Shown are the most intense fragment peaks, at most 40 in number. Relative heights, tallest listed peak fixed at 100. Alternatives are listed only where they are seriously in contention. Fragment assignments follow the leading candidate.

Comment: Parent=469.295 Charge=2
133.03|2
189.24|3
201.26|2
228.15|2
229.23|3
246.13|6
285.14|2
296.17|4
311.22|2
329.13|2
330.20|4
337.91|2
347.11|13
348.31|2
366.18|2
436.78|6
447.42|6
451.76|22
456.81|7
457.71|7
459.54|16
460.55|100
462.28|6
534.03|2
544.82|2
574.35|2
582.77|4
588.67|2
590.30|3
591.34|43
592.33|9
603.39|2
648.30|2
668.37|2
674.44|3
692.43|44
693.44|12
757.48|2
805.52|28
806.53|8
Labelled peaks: 366.18 = y3, 591.34 = y5, 296.17 = y5²⁺, 692.43 = y6, 805.52 = y7, 246.13 = b2, 757.48 = b7, 574.35 = y5-NH3, 674.44 = y6-H2O, 229.23 = b2-NH3, 330.20 = b3-NH3, 347.11 = b3 or y6²⁺, 460.55 = precursor-H2O²⁺, 592.33 = y5 M+1, 693.44 = y6 M+1, 806.53 = y7 M+1
Likeliest peptide: K(+4.03)LTPQGQR(+6.02)
Match probability: 0.99
Modified residues: a SILAC label on K1 and a heavy SILAC label on R8; Elemental formula: C33[13C]6H66[2H]4N14O12; Matched intensity: 72%; Taxon: Homo sapiens; Precursor neutral mass: 936.575 Da

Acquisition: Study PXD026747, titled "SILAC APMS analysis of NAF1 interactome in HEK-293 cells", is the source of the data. The sample was obtained from Homo sapiens. Sample conditions: strain: Flp-In T-REx 293; material: cells; time: 3 h induction. Digest: trypsin. Measured on LTQ Orbitrap Elite. Expect fragment mass errors of up to 0.5 m/z.